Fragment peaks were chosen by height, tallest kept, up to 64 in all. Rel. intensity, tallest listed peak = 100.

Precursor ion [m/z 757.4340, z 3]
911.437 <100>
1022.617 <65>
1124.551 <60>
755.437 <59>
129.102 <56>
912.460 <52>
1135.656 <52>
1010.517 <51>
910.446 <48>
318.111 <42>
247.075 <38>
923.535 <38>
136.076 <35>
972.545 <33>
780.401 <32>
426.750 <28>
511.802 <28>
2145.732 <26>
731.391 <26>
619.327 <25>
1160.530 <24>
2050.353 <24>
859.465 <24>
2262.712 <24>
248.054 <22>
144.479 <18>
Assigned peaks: 859.47 y7, 972.55 y8 +I, 755.44 b7, 426.75 b8^2 +P, 923.54 b9 +A, 511.80 b10^2 +V, 129.10 y1-H2O, 136.08 imm(Y)
Matches: {"RLGISEVPAVLYIKNNEVQK": "90%"}
PTMs: none
Calculated monoisotopic mass: 2269.2794 Da
Precursor error: +0.3 ppm
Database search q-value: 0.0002
Protein: FAD-binding protein (CPZ25_013410, A0A4P9CC13)

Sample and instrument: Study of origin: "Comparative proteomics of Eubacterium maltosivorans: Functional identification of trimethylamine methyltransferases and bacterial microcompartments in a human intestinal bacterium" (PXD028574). Material from Eubacterium maltosivorans was analysed. Recorded for this sample: material: cells; medium: basal medium with 2.5 g/L peptone and 2.5 g/L yeast extract; time: late exponential phase. Digestion: trypsin. Spectra from Orbitrap Exploris 480, fragmentation method HCD.